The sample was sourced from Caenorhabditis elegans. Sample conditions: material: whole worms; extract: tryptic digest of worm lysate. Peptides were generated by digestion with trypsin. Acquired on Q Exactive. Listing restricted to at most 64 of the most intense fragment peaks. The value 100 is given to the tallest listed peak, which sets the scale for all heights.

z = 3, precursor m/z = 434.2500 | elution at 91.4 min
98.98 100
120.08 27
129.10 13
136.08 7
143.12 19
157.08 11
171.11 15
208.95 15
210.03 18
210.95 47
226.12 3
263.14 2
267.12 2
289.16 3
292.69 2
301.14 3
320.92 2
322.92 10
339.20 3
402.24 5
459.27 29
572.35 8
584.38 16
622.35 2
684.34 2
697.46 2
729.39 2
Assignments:
- y(4)+, 459.27
- y(5)+, 572.35
- y(3)+, 402.24
- y(2)+, 289.16
- b(6)+, 729.39
Plausible peptides:
1) WKIETALGLNR | 0.90
Modifications: none
Calculated monoisotopic mass: 1299.7299 Da
Precursor mass error: -1.3 ppm
Explained intensity: 13%
Bond coverage: 4 of 10
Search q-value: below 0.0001
Taxon: Caenorhabditis elegans